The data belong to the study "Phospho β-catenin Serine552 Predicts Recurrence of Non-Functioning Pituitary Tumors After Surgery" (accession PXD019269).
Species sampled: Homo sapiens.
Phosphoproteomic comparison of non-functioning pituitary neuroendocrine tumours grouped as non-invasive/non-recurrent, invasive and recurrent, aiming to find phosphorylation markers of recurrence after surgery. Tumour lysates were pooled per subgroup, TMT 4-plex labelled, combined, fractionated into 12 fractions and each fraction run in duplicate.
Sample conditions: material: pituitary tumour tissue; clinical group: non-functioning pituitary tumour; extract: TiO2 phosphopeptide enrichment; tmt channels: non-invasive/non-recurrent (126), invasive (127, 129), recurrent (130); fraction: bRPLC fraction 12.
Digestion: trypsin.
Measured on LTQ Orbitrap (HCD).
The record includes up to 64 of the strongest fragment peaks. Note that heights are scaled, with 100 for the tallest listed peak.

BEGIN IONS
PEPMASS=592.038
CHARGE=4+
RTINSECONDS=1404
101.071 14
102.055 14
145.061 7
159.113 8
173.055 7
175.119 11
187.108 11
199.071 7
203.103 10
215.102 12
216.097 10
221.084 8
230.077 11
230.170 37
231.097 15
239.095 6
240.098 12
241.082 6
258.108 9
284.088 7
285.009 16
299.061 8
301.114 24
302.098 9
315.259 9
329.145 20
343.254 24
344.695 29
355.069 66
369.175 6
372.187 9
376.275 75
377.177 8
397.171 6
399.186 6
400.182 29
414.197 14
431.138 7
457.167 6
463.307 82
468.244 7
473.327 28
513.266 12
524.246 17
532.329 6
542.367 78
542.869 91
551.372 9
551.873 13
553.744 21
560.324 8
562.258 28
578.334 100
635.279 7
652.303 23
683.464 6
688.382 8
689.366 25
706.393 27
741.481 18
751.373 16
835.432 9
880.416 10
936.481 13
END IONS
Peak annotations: 376.275 is y1 +K[+229.1629], 463.307 is y2 +S, 578.334 is y3 +D, 706.393 is y4 +Q, 835.432 is y5 +E, 936.481 is y6 +T, 215.102 is b2 +VD, 329.145 is b3 +N, 400.182 is b4 +A, 513.266 is b5 +L, 560.324 is y3-H2O, 688.382 is y4-H2O, 689.366 is y4-NH3, 344.695 is y4-H2O++, 187.108 is a2, 372.187 is a4, 301.114 is int. DNA, 414.197 is int. DNAL, 101.071 is imm. Q, 102.055 is imm. E, 230.170 is cleaved tag
Proposed peptide: VDNALQSGNSQESVTEQDSK[+229.1629] (confidence 0.99)
Mods: a TMT 6/10/11-plex tag on K20; Elemental formula: C92[13C]4H158N27[15N]O41; Theoretical neutral mass: 2364.1244 Da; Share of listed intensity explained: 46%